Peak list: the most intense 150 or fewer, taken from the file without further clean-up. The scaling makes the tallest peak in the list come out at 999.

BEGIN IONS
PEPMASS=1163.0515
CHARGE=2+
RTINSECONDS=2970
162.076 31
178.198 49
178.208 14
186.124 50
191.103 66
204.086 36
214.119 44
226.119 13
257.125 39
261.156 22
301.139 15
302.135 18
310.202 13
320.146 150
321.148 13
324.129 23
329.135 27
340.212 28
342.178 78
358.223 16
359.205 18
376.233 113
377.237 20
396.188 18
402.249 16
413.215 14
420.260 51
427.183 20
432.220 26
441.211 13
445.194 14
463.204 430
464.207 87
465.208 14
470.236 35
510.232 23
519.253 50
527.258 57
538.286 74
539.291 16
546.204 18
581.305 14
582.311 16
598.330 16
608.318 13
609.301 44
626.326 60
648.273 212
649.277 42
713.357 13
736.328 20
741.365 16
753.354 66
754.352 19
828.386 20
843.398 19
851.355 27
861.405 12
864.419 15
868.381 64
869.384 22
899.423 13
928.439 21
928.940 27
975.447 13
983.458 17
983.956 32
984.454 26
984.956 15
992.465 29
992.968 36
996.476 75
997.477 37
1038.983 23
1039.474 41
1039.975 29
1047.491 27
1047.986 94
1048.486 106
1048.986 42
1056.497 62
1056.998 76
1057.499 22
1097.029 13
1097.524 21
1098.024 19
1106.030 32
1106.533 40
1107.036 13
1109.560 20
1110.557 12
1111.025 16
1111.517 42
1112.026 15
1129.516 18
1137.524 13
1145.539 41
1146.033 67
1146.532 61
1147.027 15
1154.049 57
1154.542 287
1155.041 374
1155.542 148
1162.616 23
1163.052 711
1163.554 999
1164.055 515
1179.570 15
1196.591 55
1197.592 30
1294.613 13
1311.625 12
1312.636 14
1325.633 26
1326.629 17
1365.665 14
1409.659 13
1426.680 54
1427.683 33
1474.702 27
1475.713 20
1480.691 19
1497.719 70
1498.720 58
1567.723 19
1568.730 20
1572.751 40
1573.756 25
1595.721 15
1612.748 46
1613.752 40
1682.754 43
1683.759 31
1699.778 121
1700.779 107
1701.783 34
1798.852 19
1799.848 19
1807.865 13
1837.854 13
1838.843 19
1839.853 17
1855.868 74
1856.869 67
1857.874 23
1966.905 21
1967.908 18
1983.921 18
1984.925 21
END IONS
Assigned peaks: 1163.554: prec 2+ 13C, 1163.052: prec 2+, 1164.055: prec 2+ 13C2, 1155.041: prec-NH3 2+ 13C, 1154.542: prec-NH3 2+, 1155.542: prec-NH3 2+ 13C2, 1699.778: y16, 1700.779: y16 13C, 1048.486: y20-NH3 2+ 13C, 1047.986: y20-NH3 2+, 342.178: b3, 1056.998: y20 2+ 13C, 996.476: y9, 1855.868: y18, 1497.719: y14, 1856.869: y18 13C, 753.354: y7, 868.381: y8, 1056.497: y20 2+, 626.326: b6, 1498.720: y14 13C, 527.258: b5, 1154.049: prec-H2O 2+, 1196.591: y11, 1426.680: y13, 519.253: y5, 186.124: a2, 1612.748: y15, 214.119: b2, 609.301: b6-NH3, 1682.754: y16-NH3, 1048.986: y20-NH3 2+ 13C2, 1106.533: y21 2+ 13C, 1613.752: y15 13C, 1572.751: b15, 257.125: internal-QQ, 997.477: y9 13C, 992.968: y19 2+ 13C, 470.236: b4, 1701.783: y16 13C2, 1427.683: y13 13C, 1106.030: y21 2+, 983.956: y19-NH3 2+, 1683.759: y16-NH3 13C, 1197.592: y11 13C, 992.465: y19 2+, 928.940: y18 2+ 13C, 1047.491: y20-H2O 2+, 851.355: y8-NH3, 984.454: y19-NH3 2+ 13C, 1325.633: y12, 432.220: y4, 1573.756: b15 13C, 1857.874: y18 13C2, 510.232: b5-NH3, 1057.499: y20 2+ 13C2, 261.156: y2, 869.384: y8 13C, 1984.925: y19 13C, 1097.524: y21-NH3 2+, 1966.905: y19-NH3, 928.439: y18 2+, 1109.560: y10, 828.386: b8, 736.328: y7-NH3, 1480.691: y14-NH3, 1798.852: y17, 1098.024: y21-NH3 2+ 13C, 754.352: y7 13C, 1838.843: y18-NH3, 1799.848: y17 13C, 302.135: internal-VSD, 1129.516: b11, 1967.908: y19-NH3 13C, 1983.921: y19, 1326.629: y12 13C, 1839.853: y18-NH3 13C, 598.330: a6, 984.956: y19-NH3 2+ 13C2, 1595.721: y15-NH3, 1179.570: y11-NH3, 413.215: internal-VQQG, 1312.636: b13-H2O 13C, 713.357: b7, 1837.854: y18-H2O, 608.318: b6-H2O, 899.423: b9, 1107.036: y21 2+ 13C2, 1409.659: y13-NH3, 1097.029: b21 2+, 1311.625: b13-H2O, 1110.557: y10 13C
Candidates, best first:
* NVQQGVSDATESIKDSFSGNKN (confidence 99%)
PTMs: none; Elemental formula: C95H153N29O39; Calculated mass: 2324.0880 Da; Explained intensity: 73%; Backbone bonds with an ion: 19 of 21; Protein: Uncharacterized protein (LOC112295848, A0A2K1IWY2); Location: 180-201; Measured neutral mass: 2324.088 Da

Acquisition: The sample is from Physcomitrium patens. Peptidomic mass spectrometry of the moss Physcomitrella patens was used to validate translation of small open reading frames predicted in long non-coding RNAs. Recorded for this sample: material: gametophore; extract: endogenous peptides. Digestion protocol: none (no protease). Instrument used: Q Exactive HF. Fragmentation used: HCD.